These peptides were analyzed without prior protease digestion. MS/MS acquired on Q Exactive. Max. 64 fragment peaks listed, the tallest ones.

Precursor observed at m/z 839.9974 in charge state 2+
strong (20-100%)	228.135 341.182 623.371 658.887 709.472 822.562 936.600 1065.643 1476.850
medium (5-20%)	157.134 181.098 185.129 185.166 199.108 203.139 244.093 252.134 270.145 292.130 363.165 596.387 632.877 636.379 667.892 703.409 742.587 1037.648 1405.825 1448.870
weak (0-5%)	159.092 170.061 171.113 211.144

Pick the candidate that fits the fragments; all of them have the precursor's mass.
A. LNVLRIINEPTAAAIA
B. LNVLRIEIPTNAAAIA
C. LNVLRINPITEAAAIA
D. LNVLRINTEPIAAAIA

A fits best. Matches (b and y ions) = 11 for A, 8 for B, 8 for C and 8 for D.

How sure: very high, 99%
Ion assignments:
* 171.113 = int PT-CO
* 181.098 = int PT-H2O
* 185.129 = y2-H2O
* 199.108 = int PT
* 203.139 = y2
* 228.135 = b2
* 244.093 = int NE
* 252.134 = int PTA-H2O
* 270.145 = int PTA
* 341.182 = int PTAA
* 596.387 = b5
* 623.371 = b11-H2O^2+
* 658.887 = b12-H2O^2+
* 667.892 = b12^2+
* 703.409 = b13^2+
* 709.472 = b6
* 822.562 = b7
* 936.600 = b8
* 1037.648 = a9
* 1065.643 = b9
* 1405.825 = b13
* 1476.850 = b14